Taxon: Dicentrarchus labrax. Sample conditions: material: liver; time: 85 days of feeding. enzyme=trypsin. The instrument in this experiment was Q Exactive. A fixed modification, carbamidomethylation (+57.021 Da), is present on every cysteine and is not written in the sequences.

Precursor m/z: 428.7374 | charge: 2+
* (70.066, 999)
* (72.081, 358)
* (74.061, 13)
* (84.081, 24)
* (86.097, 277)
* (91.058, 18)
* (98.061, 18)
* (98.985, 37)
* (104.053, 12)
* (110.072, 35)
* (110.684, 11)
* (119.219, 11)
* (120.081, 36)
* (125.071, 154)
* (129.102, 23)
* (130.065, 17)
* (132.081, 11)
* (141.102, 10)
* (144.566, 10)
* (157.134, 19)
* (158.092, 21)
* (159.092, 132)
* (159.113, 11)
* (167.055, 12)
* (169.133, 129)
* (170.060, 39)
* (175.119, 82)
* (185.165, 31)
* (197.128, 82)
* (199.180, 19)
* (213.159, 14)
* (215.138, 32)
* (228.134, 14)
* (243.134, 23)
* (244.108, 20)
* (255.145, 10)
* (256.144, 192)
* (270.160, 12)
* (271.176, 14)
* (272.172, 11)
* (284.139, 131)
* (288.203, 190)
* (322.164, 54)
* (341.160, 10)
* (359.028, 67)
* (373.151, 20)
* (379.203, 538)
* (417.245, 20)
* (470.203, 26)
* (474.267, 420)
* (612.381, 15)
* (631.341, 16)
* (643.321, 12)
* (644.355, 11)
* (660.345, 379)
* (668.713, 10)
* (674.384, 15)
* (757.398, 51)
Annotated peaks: 175.119 = y1; 288.203 = y2; 417.245 = y3; 474.267 = y4; 660.345 = y5; 757.398 = y6; 379.203 = y6++; 197.128 = b2; 158.092 = y1-NH3; 271.176 = y2-NH3; 643.321 = y5-NH3; 322.164 = y5-NH3++; 169.133 = a2; 215.138 = int(EI-CO); 243.134 = int(EI); 244.108 = int(WG); 256.144 = int(PW-CO); 284.139 = int(PW); 341.160 = int(PWG); 373.151 = int(WGE); 470.203 = int(PWGE); 70.066 = imm. P; 72.081 = imm. V; 86.097 = imm. L/I; 159.092 = imm. W
Leading candidate: VPWGEIR, high
Mods: none
Chemical formula: C40H61N11O10
Calculated mass: 855.4603 Da
Explained intensity: 85%
Backbone bonds with an ion: 6 of 6
Observed mass: 855.460 Da
Order not shown by the fragments: none